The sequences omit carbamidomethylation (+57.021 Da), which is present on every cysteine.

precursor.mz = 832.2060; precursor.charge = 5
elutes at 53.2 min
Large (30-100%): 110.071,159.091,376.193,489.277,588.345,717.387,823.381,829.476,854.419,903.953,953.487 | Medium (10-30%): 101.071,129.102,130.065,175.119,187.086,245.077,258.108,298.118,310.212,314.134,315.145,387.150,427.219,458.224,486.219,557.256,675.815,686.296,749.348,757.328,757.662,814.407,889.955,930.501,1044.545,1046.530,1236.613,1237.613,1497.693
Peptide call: AADEVAEGKLNDHFPLVVWQTGSGTQTNM[Oxidation]NVNEVISNR
Confidence: 0.90
Competing matches: none close
Modifications: oxidation on M29 | Calculated mass: 4155.9920 Da | Precursor error: +0.4 ppm | Share of listed intensity explained: 76% | Backbone bonds with an ion: 18 of 37 | From protein: Fumarate hydratase, mitochondrial (FH, P07954) | Observed mass: 4155.994 Da | Order not shown by the fragments: A1-D3, G8-H13, P15-L16, Q20-M29, V31-N32, S36-N37
Fragment matches:
159.09 Imm-W
953.49 b18^2+
489.28 y4
376.19 y3
903.95 b17^2+
588.35 y5
110.07 Imm-H
854.42 b16^2+
717.39 y6
749.35 b14^2+
1044.55 y9
387.15 b4
486.22 b5
1046.53 b19^2+
315.15 internal-WQ
930.50 y8
101.07 Imm-Q
175.12 y1
1497.69 b14
675.82 b13^2+
258.11 b3
557.26 b6
814.41 y7-17
310.21 internal-PLV
245.08 internal-DE
458.22 a5
686.30 b7

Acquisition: Biological source: Homo sapiens. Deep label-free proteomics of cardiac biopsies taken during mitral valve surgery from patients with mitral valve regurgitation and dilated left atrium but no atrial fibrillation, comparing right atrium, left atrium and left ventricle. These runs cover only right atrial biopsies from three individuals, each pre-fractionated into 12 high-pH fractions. Conditions of this sample: material: right atrium biopsy; clinical group: mitral valve regurgitation; fraction: 4. The peptides result from digestion with trypsin. Instrument: Q Exactive (fragmentation by HCD).